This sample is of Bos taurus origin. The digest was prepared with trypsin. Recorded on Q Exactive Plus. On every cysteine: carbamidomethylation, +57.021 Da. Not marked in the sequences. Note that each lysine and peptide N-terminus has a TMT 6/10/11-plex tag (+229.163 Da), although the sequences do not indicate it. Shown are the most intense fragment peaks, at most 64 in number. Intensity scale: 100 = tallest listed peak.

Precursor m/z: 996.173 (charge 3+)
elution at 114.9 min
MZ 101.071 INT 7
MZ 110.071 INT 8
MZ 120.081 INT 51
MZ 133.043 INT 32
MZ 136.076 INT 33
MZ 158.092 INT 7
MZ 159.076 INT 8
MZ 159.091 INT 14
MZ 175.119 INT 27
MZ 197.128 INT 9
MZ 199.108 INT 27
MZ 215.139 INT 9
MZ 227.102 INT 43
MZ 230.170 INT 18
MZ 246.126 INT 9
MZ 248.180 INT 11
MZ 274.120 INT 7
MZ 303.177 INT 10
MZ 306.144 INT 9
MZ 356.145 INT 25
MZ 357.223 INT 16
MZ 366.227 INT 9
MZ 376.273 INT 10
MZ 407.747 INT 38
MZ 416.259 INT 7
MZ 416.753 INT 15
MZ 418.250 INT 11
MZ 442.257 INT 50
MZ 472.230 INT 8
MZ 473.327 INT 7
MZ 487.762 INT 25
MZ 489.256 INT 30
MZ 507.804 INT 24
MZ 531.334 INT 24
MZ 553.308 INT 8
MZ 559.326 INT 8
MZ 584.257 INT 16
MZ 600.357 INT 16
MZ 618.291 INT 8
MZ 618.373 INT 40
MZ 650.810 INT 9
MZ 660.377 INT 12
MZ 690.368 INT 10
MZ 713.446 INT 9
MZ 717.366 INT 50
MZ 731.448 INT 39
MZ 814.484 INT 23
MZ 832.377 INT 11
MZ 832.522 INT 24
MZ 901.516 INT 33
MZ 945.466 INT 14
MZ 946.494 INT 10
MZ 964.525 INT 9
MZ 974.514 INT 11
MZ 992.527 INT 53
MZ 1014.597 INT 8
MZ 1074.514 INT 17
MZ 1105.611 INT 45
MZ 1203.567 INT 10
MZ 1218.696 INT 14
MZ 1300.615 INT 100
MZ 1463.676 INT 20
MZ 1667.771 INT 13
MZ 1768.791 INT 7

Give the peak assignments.
1300.615 y10
992.527 b7
120.081 imm. F
717.366 y5
1105.611 b8
227.102 internal-PE
731.448 b5
136.076 imm. Y
133.043 imm. C(cam)
489.256 y3
175.119 y1
199.108 internal-PE-CO
356.145 internal-PEE
531.334 b3
814.484 b6-H2O
1463.676 y11
230.170 tag ion
1074.514 y8
600.357 b4-H2O
584.257 internal-PEEID
1218.696 b9
159.091 imm. W
1667.771 y13
974.514 b7-H2O
418.250 b2
1203.567 y9
303.177 y2
306.144 internal-TGF
713.446 b5-H2O
215.139 internal-TL
246.126 internal-CL-CO
650.810 y10++
197.128 internal-TL-H2O
159.076 internal-TG
472.230 y3-NH3
158.092 y1-NH3
274.120 internal-CL
101.071 imm. Q

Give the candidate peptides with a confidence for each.
STLSLTCLITGFYPEEIDVEWQR
Reliability: 99%

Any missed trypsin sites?
None present.

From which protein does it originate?
Ig-like domain-containing protein (A0A3Q1LPG0), residues 265 to 287; the same sequence is also encoded elsewhere (other genes: 1).

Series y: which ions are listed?
y1, y2, y3, y5, y8, y9, y10, y11 and y13.